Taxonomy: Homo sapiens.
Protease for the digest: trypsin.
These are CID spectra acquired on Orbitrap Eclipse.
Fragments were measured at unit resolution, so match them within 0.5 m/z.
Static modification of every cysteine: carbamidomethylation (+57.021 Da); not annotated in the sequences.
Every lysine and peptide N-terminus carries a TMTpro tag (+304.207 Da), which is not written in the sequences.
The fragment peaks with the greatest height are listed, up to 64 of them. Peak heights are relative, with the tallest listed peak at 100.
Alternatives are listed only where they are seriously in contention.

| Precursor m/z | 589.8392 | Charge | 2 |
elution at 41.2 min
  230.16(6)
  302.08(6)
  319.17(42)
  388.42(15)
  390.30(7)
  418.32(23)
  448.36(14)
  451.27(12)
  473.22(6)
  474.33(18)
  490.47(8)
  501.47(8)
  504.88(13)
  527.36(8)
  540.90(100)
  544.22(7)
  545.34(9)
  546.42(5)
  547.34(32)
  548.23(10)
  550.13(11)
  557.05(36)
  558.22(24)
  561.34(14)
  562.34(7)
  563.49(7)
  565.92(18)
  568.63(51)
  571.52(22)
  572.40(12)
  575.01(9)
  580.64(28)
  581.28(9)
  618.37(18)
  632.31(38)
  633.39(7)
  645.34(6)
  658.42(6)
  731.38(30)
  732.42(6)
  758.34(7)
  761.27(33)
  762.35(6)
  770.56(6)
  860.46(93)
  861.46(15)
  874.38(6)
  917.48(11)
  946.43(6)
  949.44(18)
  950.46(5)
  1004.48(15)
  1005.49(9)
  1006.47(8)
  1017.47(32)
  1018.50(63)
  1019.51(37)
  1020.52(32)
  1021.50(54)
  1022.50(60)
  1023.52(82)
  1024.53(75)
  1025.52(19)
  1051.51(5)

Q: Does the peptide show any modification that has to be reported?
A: No, nothing to report.

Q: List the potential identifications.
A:
- IEAIEGSR (confidence 0.99)

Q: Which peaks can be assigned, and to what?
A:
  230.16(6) n/a
  302.08(6) y3-NH3+
  319.17(42) y3+
  388.42(15) n/a
  390.30(7) a1+
  418.32(23) b1+
  448.36(14) n/a
  451.27(12) n/a
  473.22(6) n/a
  474.33(18) n/a
  490.47(8) n/a
  501.47(8) n/a
  504.88(13) n/a
  527.36(8) n/a
  540.90(100) n/a
  544.22(7) y5-NH3+
  545.34(9) n/a
  546.42(5) n/a
  547.34(32) b2+
  548.23(10) b2+ M+1
  550.13(11) n/a
  557.05(36) n/a
  558.22(24) n/a
  561.34(14) y5+
  562.34(7) n/a
  563.49(7) n/a
  565.92(18) n/a
  568.63(51) n/a
  571.52(22) n/a
  572.40(12) n/a
  575.01(9) n/a
  580.64(28) precursor-H2O++
  581.28(9) n/a
  618.37(18) b3+
  632.31(38) y6+
  633.39(7) y6+ M+1
  645.34(6) n/a
  658.42(6) n/a
  731.38(30) b4+
  732.42(6) b4+ M+1
  758.34(7) n/a
  761.27(33) y7+
  762.35(6) y7+ M+1
  770.56(6) n/a
  860.46(93) b5+
  861.46(15) b5+ M+1
  874.38(6) n/a
  917.48(11) b6+
  946.43(6) n/a
  949.44(18) n/a
  950.46(5) n/a
  1004.48(15) b7+
  1005.49(9) b7+ M+1
  1006.47(8) n/a
  1017.47(32) n/a
  1018.50(63) n/a
  1019.51(37) n/a
  1020.52(32) n/a
  1021.50(54) n/a
  1022.50(60) n/a
  1023.52(82) n/a
  1024.53(75) n/a
  1025.52(19) n/a
  1051.51(5) n/a